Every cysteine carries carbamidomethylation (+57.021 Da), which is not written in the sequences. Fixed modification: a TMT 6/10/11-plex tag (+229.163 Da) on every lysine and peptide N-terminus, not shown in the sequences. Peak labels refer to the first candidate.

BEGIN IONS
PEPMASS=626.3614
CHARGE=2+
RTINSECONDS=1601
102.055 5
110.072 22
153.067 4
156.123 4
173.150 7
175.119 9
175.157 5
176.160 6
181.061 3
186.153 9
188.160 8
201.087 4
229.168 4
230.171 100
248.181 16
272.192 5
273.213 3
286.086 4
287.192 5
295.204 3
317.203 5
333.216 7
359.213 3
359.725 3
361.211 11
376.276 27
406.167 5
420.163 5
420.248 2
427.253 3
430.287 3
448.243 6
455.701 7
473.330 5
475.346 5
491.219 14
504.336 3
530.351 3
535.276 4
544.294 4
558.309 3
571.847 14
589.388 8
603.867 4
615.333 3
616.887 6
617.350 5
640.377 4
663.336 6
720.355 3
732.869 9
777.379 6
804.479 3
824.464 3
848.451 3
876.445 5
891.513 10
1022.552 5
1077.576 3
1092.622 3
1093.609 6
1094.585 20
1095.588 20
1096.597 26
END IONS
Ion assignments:
376.276,y1
475.346,y2
589.388,y4
804.479,y6
891.513,y7
361.211,b1
448.243,b2
535.276,b3
663.336,b4
720.355,b5
777.379,b6
876.445,b7
333.216,a1
420.248,a2
848.451,a7
230.171,tag ion
Candidate sequences:
- MSSQGGVK	0.99
Modified residues: only the fixed ones
Formula: C47[13C]8H96N12[15N]2O16S
Intensity explained: 39%
Protein: non-specific serine/threonine protein kinase (PAK2, I3IWC7)
Location: 18-25
Species: Oreochromis niloticus
Neutral mass: 1250.708 Da
Order not fixed by the main ion series: none

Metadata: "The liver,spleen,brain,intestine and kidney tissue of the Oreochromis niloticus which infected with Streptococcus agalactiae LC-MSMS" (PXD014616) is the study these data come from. Taxonomy: Oreochromis niloticus niloticus. Sample details: fraction: 5. Enzyme: trypsin. The instrument in this experiment was Q Exactive; ions were fragmented by HCD.